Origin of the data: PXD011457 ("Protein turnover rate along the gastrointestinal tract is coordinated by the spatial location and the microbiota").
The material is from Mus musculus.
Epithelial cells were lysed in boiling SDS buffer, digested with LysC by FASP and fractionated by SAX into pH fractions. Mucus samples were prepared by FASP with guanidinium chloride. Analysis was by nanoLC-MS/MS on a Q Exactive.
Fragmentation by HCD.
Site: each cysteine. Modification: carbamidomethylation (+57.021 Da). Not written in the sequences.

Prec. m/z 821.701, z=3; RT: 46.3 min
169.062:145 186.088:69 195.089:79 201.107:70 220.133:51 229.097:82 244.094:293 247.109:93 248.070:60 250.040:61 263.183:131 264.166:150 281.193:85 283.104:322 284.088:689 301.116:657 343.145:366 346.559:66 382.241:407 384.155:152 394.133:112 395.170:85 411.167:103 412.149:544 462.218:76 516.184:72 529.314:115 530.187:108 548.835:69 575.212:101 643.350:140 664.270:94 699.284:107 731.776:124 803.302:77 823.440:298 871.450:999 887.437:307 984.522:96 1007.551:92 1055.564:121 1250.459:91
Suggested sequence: QGDQYSCM(ox)VGHEALPMNFTQK(+6) [strong, 90%]
Molecular formula: C97[13C]6H157N29O35S3 | Theoretical neutral mass: 2462.0760 Da | Share of listed intensity explained: 74% | Bonds covered: 9 of 20 | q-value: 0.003 | Precursor neutral mass: 2462.081 Da | Order taken from the database: Q1-G2, Q4-E12, P15-M16, Q20-K21
Assigned peaks: 169.062 is b2-NH3; 186.088 is b2; 195.089 is int(GH); 244.094 is int(DQ); 248.070 is int(SC); 263.183 is y2-H2O; 264.166 is y2-NH3; 281.193 is y2; 283.104 is b3-H2O; 284.088 is b3-NH3; 301.116 is b3; 343.145 is int(PMN); 382.241 is y3; 395.170 is int(GHEA); 411.167 is b4-H2O; 412.149 is b4-NH3; 529.314 is y4; 575.212 is b5-NH3; 643.350 is y5; 731.776 is b13-NH3^2; 871.450 is y7; 984.522 is y8; 1055.564 is y9